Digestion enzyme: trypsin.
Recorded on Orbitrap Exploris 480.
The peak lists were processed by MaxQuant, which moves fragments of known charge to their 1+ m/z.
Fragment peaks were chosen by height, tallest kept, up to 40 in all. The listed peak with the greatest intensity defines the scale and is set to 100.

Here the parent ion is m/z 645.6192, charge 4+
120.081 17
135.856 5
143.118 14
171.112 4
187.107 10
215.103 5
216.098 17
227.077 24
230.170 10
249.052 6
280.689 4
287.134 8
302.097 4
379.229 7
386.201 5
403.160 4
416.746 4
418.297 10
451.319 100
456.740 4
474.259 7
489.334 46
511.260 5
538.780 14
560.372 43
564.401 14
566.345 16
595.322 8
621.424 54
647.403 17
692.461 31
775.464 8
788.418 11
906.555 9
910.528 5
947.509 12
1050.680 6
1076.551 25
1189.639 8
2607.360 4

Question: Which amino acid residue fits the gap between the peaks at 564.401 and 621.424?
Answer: The difference is 57.023, which corresponds to glycine (G), residue mass 57.021.

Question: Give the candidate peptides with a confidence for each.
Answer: {"(tmtpro)-LAASQGDELVSQAVDVAGIK(tmtpro)": "99%"}

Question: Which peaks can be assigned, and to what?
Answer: 143.12 AV-CO internal; 171.11 AV internal; 187.11 VS internal; 215.10 VD internal; 216.10 SQ internal; 287.13 ASQ internal; 302.10 GDE internal; 386.20 VSQA internal; 418.30 b1; 451.32 y1; 489.33 b2; 560.37 b3; 564.40 y2; 621.42 y3; 647.40 b4; 692.46 y4; 775.46 b5; 906.56 y6; 947.51 b7; 1076.55 b8; 1189.64 b9

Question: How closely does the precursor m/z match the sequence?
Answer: Expected m/z 645.6189; deviation +0.5 ppm.

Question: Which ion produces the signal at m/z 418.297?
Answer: m/z: 418.297 | Ion: b1 | Description: the first residue (L), charge 1+

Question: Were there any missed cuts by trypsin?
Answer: Missed sites: 0.

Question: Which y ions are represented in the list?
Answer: y1, y2, y3, y4 and y6.